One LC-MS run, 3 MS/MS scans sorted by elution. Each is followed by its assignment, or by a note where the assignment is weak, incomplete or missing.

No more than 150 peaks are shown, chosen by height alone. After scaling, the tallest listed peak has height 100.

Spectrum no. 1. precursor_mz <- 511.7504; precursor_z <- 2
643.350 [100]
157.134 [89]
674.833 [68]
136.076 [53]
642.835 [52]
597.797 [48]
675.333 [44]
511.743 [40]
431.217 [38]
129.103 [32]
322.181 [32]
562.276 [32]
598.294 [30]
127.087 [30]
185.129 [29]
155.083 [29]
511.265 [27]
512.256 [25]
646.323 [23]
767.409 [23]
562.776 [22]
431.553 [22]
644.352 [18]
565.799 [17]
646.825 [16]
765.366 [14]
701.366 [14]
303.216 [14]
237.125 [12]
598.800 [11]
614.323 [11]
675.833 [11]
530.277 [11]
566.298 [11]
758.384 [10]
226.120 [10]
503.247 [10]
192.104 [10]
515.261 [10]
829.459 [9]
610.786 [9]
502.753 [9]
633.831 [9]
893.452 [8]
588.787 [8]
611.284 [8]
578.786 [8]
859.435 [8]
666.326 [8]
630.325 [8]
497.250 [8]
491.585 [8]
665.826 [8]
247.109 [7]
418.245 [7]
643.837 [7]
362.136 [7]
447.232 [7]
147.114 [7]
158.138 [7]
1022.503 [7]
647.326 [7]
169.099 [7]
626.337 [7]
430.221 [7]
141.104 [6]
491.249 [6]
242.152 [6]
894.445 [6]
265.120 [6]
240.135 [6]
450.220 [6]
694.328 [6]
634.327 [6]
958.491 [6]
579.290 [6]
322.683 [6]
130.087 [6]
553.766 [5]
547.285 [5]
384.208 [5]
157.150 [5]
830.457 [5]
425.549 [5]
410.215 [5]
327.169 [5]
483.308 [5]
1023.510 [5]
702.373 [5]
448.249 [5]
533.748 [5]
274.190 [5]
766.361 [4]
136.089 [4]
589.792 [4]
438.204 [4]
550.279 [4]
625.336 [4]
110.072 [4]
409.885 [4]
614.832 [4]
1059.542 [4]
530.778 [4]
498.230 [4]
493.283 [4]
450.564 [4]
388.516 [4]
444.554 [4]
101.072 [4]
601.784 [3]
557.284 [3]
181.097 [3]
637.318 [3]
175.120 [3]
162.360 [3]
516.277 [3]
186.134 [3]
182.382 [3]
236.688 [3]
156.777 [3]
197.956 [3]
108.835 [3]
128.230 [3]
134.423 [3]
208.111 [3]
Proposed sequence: YTDPRNEK
How sure: 50%
What each peak is:
129.103 → y1-H2O
130.087 → y1-NH3
136.076 → imm Y
147.114 → y1
237.125 → a2
247.109 → b2-H2O
265.120 → b2
322.181 → y5++
322.683 → y5++ isotope
362.136 → b3-H2O
430.221 → y7++
497.250 → int. PRNE
643.350 → y5
644.352 → y5 isotope
758.384 → y6
859.435 → y7
Another precursor seems to contribute: ALGPATEKAM[Oxidation]EDRK [z=3] - b2 185.129, b3 242.152, y2 303.216, y3 418.245, y4 547.285, y6 765.366, y7 893.452, y8 1022.503

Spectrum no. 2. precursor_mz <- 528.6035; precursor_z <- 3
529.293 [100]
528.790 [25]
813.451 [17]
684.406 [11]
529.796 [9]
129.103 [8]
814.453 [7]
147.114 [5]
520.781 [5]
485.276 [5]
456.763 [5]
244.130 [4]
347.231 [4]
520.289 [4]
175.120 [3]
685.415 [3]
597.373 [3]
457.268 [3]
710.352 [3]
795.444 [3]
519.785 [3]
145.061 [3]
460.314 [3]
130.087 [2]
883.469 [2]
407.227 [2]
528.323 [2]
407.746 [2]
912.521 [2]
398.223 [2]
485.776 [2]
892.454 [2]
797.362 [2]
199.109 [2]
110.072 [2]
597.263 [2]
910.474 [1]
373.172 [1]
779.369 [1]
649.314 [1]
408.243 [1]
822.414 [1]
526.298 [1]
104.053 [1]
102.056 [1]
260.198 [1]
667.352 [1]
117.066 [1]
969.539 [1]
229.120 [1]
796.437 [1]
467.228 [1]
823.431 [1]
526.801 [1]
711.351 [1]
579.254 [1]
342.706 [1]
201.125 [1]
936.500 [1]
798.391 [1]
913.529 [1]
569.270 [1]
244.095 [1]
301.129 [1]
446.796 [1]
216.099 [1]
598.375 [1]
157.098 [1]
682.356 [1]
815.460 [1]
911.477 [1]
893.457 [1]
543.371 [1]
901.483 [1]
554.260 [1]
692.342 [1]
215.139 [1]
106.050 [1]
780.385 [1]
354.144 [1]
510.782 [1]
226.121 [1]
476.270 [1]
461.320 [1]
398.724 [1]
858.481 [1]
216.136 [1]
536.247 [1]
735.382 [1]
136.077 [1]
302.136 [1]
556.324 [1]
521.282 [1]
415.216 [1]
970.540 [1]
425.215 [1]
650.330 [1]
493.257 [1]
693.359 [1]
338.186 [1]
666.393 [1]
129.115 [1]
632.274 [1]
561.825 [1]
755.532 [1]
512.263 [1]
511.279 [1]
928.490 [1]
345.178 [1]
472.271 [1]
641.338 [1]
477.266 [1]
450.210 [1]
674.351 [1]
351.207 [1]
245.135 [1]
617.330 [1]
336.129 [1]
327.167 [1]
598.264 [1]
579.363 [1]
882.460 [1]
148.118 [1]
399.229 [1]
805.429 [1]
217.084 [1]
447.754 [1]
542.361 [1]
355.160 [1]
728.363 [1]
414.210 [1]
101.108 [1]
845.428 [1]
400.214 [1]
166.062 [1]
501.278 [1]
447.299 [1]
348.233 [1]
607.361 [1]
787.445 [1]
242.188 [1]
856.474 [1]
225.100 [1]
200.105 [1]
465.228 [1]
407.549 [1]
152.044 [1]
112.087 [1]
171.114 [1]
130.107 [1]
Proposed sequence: unidentified
Some peaks fit a peptide that may have been co-isolated: SGVESHLSLK [z=2] - b2 145.061, y1 147.114, b3 244.130, y2 260.198, y3 347.231, b4 373.172, y4 460.314, b6 597.263, y5 597.373, y6 684.406, b7 710.352, y7 813.451, y8 912.521, y9 969.539

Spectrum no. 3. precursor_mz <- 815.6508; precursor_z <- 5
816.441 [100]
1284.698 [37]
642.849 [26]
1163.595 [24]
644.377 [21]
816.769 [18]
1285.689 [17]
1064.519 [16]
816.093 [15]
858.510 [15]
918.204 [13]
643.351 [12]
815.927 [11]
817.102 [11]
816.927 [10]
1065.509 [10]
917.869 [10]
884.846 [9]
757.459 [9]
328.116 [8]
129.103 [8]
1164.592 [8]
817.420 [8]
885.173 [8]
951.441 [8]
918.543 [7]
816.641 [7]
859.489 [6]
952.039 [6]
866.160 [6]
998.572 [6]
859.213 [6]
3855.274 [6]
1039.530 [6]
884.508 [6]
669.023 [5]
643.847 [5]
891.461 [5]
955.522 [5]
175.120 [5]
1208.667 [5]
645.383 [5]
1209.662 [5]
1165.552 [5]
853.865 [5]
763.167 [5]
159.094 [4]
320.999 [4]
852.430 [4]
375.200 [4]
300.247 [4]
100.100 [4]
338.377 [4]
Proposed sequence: none found

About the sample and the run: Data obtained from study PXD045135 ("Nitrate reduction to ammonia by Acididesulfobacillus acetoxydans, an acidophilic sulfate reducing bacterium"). The sample comes from Acididesulfobacillus acetoxydans. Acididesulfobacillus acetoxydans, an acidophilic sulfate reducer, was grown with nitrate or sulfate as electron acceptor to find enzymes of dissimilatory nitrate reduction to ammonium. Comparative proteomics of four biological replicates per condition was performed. Conditions of this sample: strain: DSM 29876; material: cells; medium: anoxic basal medium with glycerol and yeast extract; time: mid-exponential phase; treatment: nitrate as electron acceptor (20 mM nitrate). Enzyme used for proteolysis: trypsin. Data were collected with HCD fragmentation on Orbitrap Exploris 480.